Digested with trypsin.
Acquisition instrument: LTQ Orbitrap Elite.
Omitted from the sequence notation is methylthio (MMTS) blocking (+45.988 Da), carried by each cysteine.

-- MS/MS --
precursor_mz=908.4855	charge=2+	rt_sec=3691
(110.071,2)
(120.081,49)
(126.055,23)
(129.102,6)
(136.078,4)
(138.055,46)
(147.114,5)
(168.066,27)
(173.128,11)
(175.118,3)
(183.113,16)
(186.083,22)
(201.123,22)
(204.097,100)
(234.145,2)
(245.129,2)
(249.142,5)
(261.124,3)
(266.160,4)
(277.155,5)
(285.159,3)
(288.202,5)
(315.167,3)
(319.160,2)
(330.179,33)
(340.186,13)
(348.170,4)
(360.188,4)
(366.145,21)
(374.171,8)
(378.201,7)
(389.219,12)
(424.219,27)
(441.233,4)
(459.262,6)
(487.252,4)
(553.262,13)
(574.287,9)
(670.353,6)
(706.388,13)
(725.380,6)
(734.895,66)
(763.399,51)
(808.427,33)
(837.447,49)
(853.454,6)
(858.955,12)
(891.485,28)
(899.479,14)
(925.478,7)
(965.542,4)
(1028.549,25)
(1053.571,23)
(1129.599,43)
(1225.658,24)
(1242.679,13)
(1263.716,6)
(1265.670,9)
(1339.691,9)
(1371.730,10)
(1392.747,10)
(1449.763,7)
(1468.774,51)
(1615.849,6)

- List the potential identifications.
  VTFPEITHKPIEGYGK
Confidence: 99%
Competing matches: none

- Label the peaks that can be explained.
  y1 at 147.114 | y4 at 424.219 | y5 at 553.262 | y7 at 763.399 | y8 at 891.485 | y9 at 1028.549 | y10 at 1129.599 | y11 at 1242.679 | y12 at 1371.730 | y13 at 1468.774 | y13++ at 734.895 | y14 at 1615.849 | y14++ at 808.427 | y15++ at 858.955 | b2 at 201.123 | b5 at 574.287 | b8 at 925.478 | b9 at 1053.571 | b11 at 1263.716 | b12 at 1392.747 | b13 at 1449.763 | b13++ at 725.380 | y1-H2O at 129.102 | y11-NH3 at 1225.658 | b2-H2O at 183.113 | b3-H2O at 330.179 | a2 at 173.128 | parent-H2O++ at 899.479 | int. FP at 245.129 | int. HK at 266.160 | int. PEI at 340.186 | int. FPE at 374.171 | int. PEIT at 441.233 | int. FPEI at 487.252 | int. PEITHK at 706.388 | immonium H at 110.071 | immonium F at 120.081 | immonium Y at 136.078

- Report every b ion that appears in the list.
  b2, b5, b8, b9, b11, b12 and b13.

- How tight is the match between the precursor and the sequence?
  Theoretical m/z 908.4856; mass error -0.1 ppm.

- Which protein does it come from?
  Uncharacterized protein (POCTA_138.1.T0090058, A0A8S1SCR8, Paramecium octaurelia), residues 6808 to 6823; it is shared, with other genes numbering 1.